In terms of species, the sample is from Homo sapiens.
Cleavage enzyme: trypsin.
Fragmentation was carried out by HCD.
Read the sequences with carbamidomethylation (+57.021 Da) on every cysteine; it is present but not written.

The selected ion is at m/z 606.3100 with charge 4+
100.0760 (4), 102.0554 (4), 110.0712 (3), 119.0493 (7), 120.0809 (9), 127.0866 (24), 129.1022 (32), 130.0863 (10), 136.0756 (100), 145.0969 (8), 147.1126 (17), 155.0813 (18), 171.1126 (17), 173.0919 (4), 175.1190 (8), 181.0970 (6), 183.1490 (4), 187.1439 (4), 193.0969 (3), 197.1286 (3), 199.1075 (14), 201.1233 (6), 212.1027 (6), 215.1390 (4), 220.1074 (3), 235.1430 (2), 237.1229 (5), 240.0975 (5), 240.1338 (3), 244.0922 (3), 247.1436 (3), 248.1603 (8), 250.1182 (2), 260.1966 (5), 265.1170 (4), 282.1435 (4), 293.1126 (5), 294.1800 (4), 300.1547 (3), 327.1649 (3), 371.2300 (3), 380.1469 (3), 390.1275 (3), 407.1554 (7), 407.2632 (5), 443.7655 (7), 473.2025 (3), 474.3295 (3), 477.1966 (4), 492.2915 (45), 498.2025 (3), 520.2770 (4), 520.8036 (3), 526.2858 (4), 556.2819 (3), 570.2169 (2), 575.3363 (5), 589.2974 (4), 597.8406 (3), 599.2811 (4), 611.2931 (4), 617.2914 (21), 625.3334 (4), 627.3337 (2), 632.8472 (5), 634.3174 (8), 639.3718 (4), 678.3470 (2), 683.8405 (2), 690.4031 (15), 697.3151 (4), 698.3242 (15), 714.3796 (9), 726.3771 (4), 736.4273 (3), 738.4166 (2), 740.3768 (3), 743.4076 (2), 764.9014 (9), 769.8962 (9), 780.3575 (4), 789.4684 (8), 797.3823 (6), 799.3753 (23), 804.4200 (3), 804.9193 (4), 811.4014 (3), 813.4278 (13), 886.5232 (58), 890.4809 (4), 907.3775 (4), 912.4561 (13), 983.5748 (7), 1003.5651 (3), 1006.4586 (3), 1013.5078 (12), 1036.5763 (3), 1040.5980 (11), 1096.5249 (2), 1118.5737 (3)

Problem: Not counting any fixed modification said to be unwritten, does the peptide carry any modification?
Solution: No, there is none to report.

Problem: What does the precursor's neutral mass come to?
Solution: The value is 2421.211 Da, the product of (m/z − 1.00728) and 4.

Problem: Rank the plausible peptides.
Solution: KVYENYPTYDLTERKDFIK (high, 90%)

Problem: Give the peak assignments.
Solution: y1+ = 147.1126, y2+ = 260.1966, y3+ = 407.2632, y8+ = 1036.5763, y9++ = 575.3363, y10++ = 632.8472, y11++ = 714.3796, y12++ = 764.9014, y13++ = 813.4278, b4+ = 520.2770, b5+ = 634.3174, b6+ = 797.3823, y1-H2O+ = 129.1022, y1-NH3+ = 130.0863, y13-H2O++ = 804.4200, y13-NH3++ = 804.9193, b5-NH3+ = 617.2914, b6-NH3+ = 780.3575, int. TYD = 380.1469, int. YEN = 407.1554, int. PTYD = 477.1966, int. YENY = 570.2169, immonium E = 102.0554, immonium F = 120.0809, immonium Y = 136.0756

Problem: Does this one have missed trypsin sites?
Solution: 3, C-terminal to K1, R14 and K15.

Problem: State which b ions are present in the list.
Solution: b4, b5 and b6.